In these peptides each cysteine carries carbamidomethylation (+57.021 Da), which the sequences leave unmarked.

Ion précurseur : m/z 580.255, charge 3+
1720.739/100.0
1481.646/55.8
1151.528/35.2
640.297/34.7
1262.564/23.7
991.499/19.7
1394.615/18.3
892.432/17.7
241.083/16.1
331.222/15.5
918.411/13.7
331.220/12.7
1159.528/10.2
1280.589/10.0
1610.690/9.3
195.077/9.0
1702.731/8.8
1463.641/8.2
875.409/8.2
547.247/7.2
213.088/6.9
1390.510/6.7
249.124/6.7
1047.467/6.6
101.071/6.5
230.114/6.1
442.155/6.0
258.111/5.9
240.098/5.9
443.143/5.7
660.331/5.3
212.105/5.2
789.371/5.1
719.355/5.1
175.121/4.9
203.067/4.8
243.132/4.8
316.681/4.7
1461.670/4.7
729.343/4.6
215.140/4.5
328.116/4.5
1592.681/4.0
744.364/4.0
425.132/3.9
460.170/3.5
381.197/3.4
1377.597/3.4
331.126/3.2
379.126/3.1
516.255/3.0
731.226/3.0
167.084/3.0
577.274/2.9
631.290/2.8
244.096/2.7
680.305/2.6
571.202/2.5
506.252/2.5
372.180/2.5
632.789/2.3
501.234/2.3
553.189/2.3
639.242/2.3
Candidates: {"QESDQCVMEVSDRR": "99%"}
Molecular formula: C66H111N23O28S2 | Bonds covered: 11 of 13 | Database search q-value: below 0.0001 | Stretches of unproven order: V10-D12
Peak annotations: 101.071: a1 | 175.121: y1 | 203.067: int SD | 230.114: a2 | 240.098: b2-H2O | 241.083: b2-NH3 | 258.111: b2 | 316.681: y5^2 | 328.116: b3-NH3 | 331.126: int SDQ | 331.220: y2 | 381.197: y6^2 | 442.155: b4-H2O | 443.143: b4-NH3 | 460.170: b4 | 516.255: y4-NH3 | 571.202: b5-NH3 | 631.290: y10-H2O^2 | 640.297: y10^2 | 731.226: b6-NH3 | 744.364: y6-NH3 | 875.409: y7-NH3 | 892.432: y7 | 991.499: y8 | 1151.528: y9 | 1262.564: y10-NH3 | 1377.597: y11-NH3 | 1394.615: y11 | 1463.641: y12-H2O | 1481.646: y12 | 1592.681: y13-H2O | 1610.690: y13

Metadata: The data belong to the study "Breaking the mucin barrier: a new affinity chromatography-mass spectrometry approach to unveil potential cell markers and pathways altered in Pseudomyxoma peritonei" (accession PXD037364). Species in the dataset: Homo sapiens and Trypanosoma cruzi cruzi. Enzymatic digestion was performed using trypsin. Instrument | TripleTOF 6600.